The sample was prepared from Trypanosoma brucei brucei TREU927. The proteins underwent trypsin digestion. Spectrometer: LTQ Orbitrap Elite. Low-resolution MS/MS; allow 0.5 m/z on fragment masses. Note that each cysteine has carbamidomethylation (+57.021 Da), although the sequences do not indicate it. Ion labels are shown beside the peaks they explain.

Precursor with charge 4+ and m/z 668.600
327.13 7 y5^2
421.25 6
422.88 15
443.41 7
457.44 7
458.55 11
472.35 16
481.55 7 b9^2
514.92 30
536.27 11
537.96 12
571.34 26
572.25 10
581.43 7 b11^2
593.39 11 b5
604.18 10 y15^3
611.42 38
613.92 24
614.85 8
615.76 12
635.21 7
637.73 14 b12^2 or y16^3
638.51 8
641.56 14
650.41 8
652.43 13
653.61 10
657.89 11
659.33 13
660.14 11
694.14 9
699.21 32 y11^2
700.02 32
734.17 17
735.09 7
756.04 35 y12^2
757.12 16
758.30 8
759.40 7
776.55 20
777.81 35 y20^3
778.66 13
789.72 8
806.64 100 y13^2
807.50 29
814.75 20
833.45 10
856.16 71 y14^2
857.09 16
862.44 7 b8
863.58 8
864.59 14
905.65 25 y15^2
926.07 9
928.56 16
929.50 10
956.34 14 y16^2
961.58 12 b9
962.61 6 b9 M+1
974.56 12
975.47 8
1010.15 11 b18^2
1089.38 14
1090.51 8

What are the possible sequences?
LVQHDPATVVTLDSQREELHLDR
Estimated probability: 0.99